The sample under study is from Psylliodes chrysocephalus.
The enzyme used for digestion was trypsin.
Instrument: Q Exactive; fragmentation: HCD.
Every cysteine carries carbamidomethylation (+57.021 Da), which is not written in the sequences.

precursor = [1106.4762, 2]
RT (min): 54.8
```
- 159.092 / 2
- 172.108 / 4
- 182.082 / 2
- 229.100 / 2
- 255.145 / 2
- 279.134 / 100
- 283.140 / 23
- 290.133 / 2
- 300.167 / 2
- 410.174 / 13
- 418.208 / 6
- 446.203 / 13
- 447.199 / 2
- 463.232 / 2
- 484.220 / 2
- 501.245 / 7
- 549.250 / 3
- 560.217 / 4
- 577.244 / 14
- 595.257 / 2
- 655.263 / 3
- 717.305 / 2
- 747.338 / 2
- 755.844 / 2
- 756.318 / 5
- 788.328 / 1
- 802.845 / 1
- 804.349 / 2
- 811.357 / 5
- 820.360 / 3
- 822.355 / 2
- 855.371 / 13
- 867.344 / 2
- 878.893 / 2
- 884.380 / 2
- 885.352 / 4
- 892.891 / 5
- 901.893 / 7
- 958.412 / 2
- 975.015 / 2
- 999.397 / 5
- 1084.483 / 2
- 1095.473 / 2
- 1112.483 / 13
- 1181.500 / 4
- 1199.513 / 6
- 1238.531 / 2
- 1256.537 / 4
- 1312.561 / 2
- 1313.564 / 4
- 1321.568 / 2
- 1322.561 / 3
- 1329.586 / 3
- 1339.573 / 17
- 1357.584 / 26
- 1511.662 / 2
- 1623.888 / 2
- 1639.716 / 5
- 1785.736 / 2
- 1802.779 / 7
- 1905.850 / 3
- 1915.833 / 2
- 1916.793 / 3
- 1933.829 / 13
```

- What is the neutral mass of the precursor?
  2210.938 Da, calculated as (m/z − 1.00728) × 2.

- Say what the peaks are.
  y1 +Y = 182.082, y2 +P = 279.134, y3 +M = 410.174, y7 = 855.371, b5 = 655.263, b6 +T = 756.318, b7 +E = 885.352, b8 +N = 999.397, b9 +L = 1112.483, b10 +S = 1199.513, b11 +G = 1256.537, b12 +T = 1357.584, b14 +PG = 1511.662, b15 +Q = 1639.716, b15(2+) = 820.360, b16 +Y = 1802.779, b16(2+) = 901.893, b17 +M = 1933.829, b7-H2O = 867.344, b10-H2O = 1181.500, b11-H2O = 1238.531, b12-H2O = 1339.573, b15-H2O(2+) = 811.357, b16-H2O(2+) = 892.891, b17-NH3 = 1916.793, b17-H2O(2+) = 958.412, a2 = 290.133, a9 = 1084.483, a12 = 1329.586, int. MP = 229.100, int. PGQ = 283.140, int. PGQY = 446.203, int. PGQYM = 577.244, Imm-W = 159.092

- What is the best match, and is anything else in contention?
  WMAEHTENLSGTPGQYMPY
Posterior probability: 0.99

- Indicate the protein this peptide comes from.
  NADH dehydrogenase [ubiquinone] 1 alpha subcomplex subunit 12 (PSYICH_LOCUS12754, A0A9P0D4X7), residues 108 to 126.